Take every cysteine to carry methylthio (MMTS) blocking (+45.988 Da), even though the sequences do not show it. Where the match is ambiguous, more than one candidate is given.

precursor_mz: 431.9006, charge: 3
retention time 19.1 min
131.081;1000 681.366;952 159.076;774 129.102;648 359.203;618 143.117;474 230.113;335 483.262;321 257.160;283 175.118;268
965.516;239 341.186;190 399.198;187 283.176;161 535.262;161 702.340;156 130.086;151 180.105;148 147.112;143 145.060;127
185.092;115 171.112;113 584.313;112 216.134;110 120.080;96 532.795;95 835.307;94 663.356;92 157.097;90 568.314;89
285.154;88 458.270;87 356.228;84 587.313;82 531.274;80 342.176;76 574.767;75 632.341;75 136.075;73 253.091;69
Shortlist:
1. SAAVGGGLPGKHDK, 99%
Backbone bonds with an ion: 7 of 13
Protein: MI domain-containing protein (AXG93_4343s1630, A0A176VVE9)
Location: 47-60
Organism: Marchantia polymorpha
Precursor neutral mass: 1292.680 Da
Stretches of unproven order: S1-A2, G5-L8, G10-K11, H12-D13
Fragment matches:
m/z 147.112: y1
m/z 399.198: y3
m/z 584.313: y5
m/z 681.366: y6
m/z 341.186: y6²⁺
m/z 965.516: y10
m/z 483.262: y10²⁺
m/z 532.795: y11²⁺
m/z 568.314: y12²⁺
m/z 159.076: b2
m/z 230.113: b3
m/z 129.102: y1-H2O
m/z 130.086: y1-NH3
m/z 663.356: y6-H2O
m/z 131.081: a2
m/z 143.117: internal AV-CO
m/z 157.097: internal VG
m/z 171.112: internal AV
m/z 253.091: internal HD
m/z 283.176: internal PGK
m/z 285.154: internal AVGG
m/z 535.262: internal PGKHD
Apparently also in the isolation window: GSDDSKDEVPSR (3+), giving b2 145.060, y1 175.118, y3 359.203, y4 458.270, y5 587.313, y6 702.340

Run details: Species of origin: Marchantia polymorpha. Proteins were cut into peptides with trypsin. Spectra from Orbitrap Exploris 480, fragmentation method HCD.